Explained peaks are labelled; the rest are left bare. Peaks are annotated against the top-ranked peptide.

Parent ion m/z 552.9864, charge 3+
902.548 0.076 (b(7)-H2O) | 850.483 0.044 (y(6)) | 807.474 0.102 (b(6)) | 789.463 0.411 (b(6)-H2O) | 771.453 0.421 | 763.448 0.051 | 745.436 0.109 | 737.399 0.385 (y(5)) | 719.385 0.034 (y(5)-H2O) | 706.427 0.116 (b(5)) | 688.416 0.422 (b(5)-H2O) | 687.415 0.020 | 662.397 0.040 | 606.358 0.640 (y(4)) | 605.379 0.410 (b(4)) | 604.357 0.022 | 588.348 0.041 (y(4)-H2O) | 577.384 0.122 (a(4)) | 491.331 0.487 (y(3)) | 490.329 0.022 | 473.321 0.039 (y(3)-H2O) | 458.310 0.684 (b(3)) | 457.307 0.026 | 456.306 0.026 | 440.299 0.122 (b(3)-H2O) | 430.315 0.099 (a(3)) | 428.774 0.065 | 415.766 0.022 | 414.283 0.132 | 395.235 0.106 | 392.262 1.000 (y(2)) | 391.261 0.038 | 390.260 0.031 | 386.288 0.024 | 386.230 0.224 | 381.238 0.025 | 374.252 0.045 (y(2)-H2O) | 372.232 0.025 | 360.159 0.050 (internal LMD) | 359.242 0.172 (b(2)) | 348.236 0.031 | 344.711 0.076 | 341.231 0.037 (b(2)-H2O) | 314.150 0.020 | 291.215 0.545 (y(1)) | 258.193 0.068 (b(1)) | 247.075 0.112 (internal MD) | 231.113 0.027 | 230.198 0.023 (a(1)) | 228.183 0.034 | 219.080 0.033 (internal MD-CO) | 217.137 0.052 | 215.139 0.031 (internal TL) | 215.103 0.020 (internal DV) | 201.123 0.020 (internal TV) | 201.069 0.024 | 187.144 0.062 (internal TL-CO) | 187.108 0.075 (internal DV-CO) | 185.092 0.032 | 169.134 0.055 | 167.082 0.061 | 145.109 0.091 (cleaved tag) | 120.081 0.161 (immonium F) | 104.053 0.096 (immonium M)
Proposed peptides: {"(itraq4)-LTVFTTLMDVTK(itraq4)": 0.99}
Modifications: an iTRAQ 4-plex tag on the N-terminus and an iTRAQ 4-plex tag on K12 | Molecular formula: C70[13C]6H129N15[15N]2O21S | Mass error: -2.3 ppm | Matched intensity: 79% | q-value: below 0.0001 | Species: Mus musculus | Neutral mass: 1655.937 Da

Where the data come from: Biological source: Mus musculus. Enzymatic digestion was performed using trypsin. For these measurements the instrument was Q Exactive.